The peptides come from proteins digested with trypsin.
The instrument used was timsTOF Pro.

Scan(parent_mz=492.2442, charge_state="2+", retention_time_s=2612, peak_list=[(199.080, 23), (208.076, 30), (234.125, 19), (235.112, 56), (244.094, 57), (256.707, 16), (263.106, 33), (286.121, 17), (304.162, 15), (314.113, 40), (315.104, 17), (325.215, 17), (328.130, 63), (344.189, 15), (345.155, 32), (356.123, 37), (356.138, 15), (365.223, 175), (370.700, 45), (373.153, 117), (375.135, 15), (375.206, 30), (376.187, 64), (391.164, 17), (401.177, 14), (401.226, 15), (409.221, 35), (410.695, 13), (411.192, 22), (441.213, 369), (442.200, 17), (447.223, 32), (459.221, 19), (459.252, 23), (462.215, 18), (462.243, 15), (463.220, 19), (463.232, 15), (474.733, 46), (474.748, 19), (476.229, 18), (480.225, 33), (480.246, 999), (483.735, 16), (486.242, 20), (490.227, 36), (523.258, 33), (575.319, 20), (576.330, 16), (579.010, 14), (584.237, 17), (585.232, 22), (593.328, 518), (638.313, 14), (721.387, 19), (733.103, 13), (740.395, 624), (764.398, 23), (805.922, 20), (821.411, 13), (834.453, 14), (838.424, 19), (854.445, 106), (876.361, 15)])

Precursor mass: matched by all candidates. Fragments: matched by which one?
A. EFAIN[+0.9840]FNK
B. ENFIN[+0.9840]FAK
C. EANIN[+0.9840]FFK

B, peptide ENFIN[+0.9840]FAK. b and y ions that find a matching peak: 2 for A, 8 for B and 1 for C.

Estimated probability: 99%
Fragment ions: 244.094 (b2), 365.223 (y3), 370.700 (y6^2+), 373.153 (b3-18), 375.206 (int NFI), 376.187 (int FIN[+0.9840]), 391.164 (b3), 447.223 (int IN[+0.9840]FA), 463.220 (y4-17), 480.246 (y4), 483.735 (prec-17^2+), 486.242 (b4-18), 523.258 (int FIN[+0.9840]F), 593.328 (y5), 740.395 (y6), 854.445 (y7)